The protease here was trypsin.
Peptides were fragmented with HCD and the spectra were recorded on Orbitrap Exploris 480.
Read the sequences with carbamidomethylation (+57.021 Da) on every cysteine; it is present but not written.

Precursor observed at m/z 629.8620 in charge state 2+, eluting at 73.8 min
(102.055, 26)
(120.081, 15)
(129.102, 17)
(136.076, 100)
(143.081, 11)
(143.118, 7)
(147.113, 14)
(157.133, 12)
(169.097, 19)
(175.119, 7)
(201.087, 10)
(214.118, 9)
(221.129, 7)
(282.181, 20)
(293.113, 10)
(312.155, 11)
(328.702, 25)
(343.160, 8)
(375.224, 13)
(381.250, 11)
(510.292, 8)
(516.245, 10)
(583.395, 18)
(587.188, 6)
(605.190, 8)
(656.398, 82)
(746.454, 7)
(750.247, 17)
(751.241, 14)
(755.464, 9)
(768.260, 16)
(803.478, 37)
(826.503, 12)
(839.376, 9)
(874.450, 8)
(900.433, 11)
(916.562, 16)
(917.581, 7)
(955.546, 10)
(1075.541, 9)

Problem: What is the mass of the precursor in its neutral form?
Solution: In daltons, 1257.709, from (m/z − 1.00728) × 2.

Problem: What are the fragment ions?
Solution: imm Y 136.08, y7 803.48, imm E 102.06, y5 583.40, y8 916.56, b2 143.08, b3 214.12, b4 343.16, y6 746.45, y1 175.12

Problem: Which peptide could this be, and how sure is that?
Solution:
* AAAELGYPVIVR [99%]
Probably co-isolated: ESCNNYYEAVPAIVEK (3+, m/z 629.29): y1 147.11, y3 375.22, y6 656.40, y7 755.46, b6 768.26, y8 826.50, y9 955.55